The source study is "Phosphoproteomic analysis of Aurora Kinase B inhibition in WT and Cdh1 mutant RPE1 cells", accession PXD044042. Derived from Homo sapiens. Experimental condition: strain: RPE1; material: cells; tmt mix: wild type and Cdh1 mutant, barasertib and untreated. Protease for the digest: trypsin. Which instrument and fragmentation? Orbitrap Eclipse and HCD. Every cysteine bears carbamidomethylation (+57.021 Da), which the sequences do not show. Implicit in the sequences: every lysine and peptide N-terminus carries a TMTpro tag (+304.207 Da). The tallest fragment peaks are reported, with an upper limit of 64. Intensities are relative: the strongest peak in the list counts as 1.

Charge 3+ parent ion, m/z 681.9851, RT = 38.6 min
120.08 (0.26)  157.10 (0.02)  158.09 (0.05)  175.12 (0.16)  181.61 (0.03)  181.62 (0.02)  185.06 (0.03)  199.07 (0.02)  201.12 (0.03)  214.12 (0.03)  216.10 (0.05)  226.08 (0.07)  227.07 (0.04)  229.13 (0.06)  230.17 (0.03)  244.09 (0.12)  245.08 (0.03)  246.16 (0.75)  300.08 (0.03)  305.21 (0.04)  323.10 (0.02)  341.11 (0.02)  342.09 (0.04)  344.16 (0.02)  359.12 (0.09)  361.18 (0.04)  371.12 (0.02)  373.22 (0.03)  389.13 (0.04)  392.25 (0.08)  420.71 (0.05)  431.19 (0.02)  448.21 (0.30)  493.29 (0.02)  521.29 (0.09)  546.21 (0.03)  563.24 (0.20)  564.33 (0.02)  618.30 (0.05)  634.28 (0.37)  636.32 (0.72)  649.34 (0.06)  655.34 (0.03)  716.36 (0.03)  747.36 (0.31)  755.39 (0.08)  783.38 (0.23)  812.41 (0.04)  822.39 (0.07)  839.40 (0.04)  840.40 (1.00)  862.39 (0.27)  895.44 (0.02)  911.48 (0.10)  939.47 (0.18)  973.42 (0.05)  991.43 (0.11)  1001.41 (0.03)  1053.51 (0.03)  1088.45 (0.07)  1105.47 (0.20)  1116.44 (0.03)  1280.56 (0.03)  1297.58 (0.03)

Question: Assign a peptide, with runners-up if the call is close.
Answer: SEDFGVNEDLADSDAR (confidence 99%)

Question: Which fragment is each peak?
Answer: b5 (840.40) | y2 (246.16) | b3 (636.32) | y6 (634.28) | y7 (747.36) | y4 (448.21) | y8 (862.39) | immonium F (120.08) | b4 (783.38) | y10 (1105.47) | y5 (563.24) | b6 (939.47) | y1 (175.12) | NE internal (244.09) | y9 (991.43) | a6 (911.48) | NED internal (359.12) | b2 (521.29) | b1 (392.25) | a4 (755.39) | b5-H2O (822.39) | NE-H2O internal (226.08) | y10-NH3 (1088.45) | y2-NH3 (229.13) | b3-H2O (618.30) | y1-NH3 (158.09) | y4-NH3++ (216.10) | y9-H2O (973.42) | ED-H2O internal (227.07) | whole tag (305.21) | ADSD internal (389.13) | a5 (812.41) | y3 (361.18) | b9 (1297.58) | b7 (1053.51) | ED internal (245.08) | b9-NH3 (1280.56) | y5-NH3 (546.21) | VN internal (214.12) | a2 (493.29) | y3-NH3 (344.16) | NED-H2O internal (341.11) | GV internal (157.10) | y4-NH3 (431.19)

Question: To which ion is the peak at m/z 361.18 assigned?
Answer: Assignment for m/z 361.18: y3, i.e. the last 3 residues (DAR), charge 1+.

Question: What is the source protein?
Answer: Annexin A1 (ANXA1, P04083), residues 189 to 204.

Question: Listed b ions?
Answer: b1, b2, b3, b4, b5, b6, b7 and b9.